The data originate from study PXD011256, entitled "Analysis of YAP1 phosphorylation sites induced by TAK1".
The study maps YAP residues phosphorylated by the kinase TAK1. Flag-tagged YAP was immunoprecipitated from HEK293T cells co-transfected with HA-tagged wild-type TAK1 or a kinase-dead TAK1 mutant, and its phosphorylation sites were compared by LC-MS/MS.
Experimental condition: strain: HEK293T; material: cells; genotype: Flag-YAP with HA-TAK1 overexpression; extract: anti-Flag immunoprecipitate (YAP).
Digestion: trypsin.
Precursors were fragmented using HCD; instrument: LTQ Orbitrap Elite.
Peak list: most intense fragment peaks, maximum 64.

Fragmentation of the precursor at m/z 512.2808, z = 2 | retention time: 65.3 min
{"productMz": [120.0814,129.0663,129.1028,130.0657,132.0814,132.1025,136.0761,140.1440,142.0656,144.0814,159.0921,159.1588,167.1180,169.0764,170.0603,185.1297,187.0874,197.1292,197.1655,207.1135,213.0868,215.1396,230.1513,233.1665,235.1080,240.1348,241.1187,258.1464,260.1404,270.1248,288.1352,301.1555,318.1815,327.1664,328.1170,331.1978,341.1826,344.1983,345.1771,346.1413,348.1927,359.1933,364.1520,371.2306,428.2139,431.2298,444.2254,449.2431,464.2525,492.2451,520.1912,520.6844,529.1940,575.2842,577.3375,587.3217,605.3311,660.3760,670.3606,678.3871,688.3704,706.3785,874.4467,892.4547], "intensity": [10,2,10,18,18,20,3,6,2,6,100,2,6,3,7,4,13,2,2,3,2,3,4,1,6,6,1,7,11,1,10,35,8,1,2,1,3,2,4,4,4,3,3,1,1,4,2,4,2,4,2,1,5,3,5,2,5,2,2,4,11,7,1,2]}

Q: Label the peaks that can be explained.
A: 132.10 y1 +L; 318.18 y2 +W; 258.15 b2 +KE; 345.18 b3 +S; 492.25 b4 +F; 605.33 b5 +L; 706.38 b6 +T; 892.45 b7 +W; 240.13 b2-H2O; 241.12 b2-NH3; 327.17 b3-H2O; 587.32 b5-H2O; 688.37 b6-H2O; 874.45 b7-H2O; 230.15 a2; 464.25 a4; 577.34 a5; 678.39 a6; 197.13 internal LT-H2O; 207.11 internal SF-CO; 215.14 internal LT; 235.11 internal SF; 260.14 internal TW-CO; 270.12 internal TW-H2O; 288.14 internal TW; 346.14 internal ESF-H2O; 348.19 internal SFL; 364.15 internal ESF; 449.24 internal SFLT; 120.08 immonium F; 159.09 immonium W

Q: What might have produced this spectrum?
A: KESFLTWL [99%]

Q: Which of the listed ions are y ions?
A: y1 and y2.

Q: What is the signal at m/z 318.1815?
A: m/z 318.1815 is identified as y2, representing the last 2 residues (WL), charge 1+.